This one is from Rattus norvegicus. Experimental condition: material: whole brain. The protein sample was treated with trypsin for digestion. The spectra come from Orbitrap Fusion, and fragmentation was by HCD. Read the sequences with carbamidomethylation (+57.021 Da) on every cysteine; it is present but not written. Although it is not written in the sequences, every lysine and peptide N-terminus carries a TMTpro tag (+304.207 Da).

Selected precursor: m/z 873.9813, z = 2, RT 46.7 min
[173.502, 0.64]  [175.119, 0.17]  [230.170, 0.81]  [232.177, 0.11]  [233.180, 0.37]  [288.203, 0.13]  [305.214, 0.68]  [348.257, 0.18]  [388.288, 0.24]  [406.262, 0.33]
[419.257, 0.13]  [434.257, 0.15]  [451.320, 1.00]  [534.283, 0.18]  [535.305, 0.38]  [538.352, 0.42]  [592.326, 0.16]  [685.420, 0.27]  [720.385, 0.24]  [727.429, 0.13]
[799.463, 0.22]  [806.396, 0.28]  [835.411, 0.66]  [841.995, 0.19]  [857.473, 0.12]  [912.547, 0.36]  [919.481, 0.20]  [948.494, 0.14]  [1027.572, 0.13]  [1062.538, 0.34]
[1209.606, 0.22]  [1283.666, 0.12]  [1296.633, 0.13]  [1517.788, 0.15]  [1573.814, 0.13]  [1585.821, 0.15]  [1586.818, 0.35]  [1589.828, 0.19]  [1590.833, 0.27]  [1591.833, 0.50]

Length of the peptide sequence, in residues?
Length: 10 residues.

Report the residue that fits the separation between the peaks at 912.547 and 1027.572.
The difference is 115.025, which corresponds to aspartate (D), residue mass 115.027.

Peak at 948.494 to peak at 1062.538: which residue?
The residue mass of asparagine (N) is 114.043, which matches the gap of 114.044.

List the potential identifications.
TEGQDLNFSK (confidence 99%)

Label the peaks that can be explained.
305.214 is whole tag, 406.262 is b1, 451.320 is y1, 535.305 is b2, 538.352 is y2, 592.326 is b3, 685.420 is y3, 720.385 is b4, 799.463 is y4, 835.411 is b5, 912.547 is y5, 948.494 is b6, 1027.572 is y6, 1062.538 is b7, 1209.606 is b8, 1296.633 is b9

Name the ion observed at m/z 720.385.
m/z 720.385, ion b4, the first 4 residues (TEGQ), charge 1+.